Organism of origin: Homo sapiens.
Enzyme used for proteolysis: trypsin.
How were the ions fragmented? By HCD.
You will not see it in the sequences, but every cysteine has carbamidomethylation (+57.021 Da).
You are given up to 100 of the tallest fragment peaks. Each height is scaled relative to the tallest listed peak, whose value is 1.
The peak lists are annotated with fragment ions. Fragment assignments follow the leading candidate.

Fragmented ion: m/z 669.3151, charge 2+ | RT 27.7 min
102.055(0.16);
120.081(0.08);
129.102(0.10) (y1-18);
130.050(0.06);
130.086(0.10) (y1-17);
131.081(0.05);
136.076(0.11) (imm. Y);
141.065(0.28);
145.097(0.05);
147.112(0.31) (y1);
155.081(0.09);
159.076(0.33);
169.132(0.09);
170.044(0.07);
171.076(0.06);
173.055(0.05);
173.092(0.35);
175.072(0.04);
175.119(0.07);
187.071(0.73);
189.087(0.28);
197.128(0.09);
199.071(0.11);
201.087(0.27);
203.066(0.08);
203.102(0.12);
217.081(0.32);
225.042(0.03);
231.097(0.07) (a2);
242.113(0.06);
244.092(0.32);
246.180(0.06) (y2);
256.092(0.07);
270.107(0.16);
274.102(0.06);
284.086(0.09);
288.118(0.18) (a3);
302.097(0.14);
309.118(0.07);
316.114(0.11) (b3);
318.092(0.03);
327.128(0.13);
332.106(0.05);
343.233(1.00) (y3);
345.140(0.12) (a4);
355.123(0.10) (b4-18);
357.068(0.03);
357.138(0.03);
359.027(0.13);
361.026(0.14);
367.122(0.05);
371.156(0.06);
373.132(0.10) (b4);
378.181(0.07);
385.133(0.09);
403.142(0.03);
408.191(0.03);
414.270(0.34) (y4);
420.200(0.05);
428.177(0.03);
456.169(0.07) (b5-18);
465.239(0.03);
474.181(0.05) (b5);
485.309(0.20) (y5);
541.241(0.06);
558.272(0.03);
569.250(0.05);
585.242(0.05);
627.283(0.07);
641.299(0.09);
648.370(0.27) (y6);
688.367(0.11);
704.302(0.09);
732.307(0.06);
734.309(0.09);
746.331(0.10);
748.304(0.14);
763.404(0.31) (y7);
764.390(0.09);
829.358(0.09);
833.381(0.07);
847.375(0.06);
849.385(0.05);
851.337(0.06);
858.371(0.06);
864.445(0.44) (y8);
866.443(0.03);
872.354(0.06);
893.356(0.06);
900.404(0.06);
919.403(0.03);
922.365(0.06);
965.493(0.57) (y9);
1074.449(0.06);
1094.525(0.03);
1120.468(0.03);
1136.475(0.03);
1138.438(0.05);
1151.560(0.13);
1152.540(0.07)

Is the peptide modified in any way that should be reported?
Yes, acetylation on the N-terminus.

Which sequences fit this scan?
(+42.01)-TDGGTTDYAAPVK [0.99]